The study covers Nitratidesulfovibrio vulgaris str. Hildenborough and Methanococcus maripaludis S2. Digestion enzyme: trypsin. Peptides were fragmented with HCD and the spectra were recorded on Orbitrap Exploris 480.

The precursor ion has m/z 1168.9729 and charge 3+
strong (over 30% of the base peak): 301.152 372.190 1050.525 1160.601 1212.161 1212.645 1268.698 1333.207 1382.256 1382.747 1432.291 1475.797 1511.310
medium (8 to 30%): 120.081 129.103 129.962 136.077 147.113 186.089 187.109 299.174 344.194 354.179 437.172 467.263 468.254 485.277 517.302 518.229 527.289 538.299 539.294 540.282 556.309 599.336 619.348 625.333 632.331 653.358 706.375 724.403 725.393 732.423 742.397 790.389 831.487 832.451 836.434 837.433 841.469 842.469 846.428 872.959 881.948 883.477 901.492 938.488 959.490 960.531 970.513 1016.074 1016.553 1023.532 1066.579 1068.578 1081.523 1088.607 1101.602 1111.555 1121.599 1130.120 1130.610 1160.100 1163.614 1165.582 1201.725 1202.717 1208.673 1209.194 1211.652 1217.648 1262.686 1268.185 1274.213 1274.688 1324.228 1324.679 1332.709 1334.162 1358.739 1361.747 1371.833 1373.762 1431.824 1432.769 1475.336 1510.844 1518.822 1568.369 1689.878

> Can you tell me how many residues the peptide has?
Length: 33 residues.

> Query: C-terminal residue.
Lysine [K].

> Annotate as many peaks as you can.
m/z 129.10: y(1)-H2O
m/z 136.08: imm Y
m/z 147.11: y(1)
m/z 187.11: b(2)
m/z 299.17: internal-NAL
m/z 301.15: b(3)
m/z 344.19: a(4)
m/z 354.18: b(4)-H2O
m/z 372.19: b(4)
m/z 467.26: b(5)-H2O
m/z 468.25: b(5)-NH3
m/z 485.28: b(5)
m/z 538.30: b(6)-H2O
m/z 556.31: b(6)
m/z 619.35: y(6)
m/z 625.33: b(7)-H2O
m/z 724.40: b(8)-H2O
m/z 725.39: b(8)-NH3
m/z 732.42: y(7)
m/z 742.40: b(8)
m/z 831.49: y(8)
m/z 841.47: b(9)
m/z 842.47: y(16)-NH3^2+
m/z 960.53: y(9)
m/z 970.51: b(10)
m/z 1066.58: b(11)-NH3
m/z 1121.60: y(21)-NH3^2+
m/z 1130.12: y(21)^2+
m/z 1201.73: y(11)
m/z 1211.65: y(22)^2+
m/z 1212.16: y(22)^2+ iso1
m/z 1268.19: y(23)^2+
m/z 1268.70: y(23)^2+ iso1
m/z 1332.71: y(24)^2+
m/z 1333.21: y(24)^2+ iso1
m/z 1371.83: y(13)
m/z 1382.26: y(25)^2+
m/z 1382.75: y(25)^2+ iso1
m/z 1475.80: b(14)

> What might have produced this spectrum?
{"SVNALASVVELYQTSLEDVDAVLKEVLSGNLTK": 0.99}

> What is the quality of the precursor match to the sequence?
From the calculated m/z, 1168.9610, an error of +10.2 ppm follows.

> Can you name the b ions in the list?
b2, b3, b4, b5, b6, b8, b9, b10 and b14.

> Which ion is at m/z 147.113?
The ion observed at m/z 147.113 is y(1). It represents the last residue (K), charge 1+.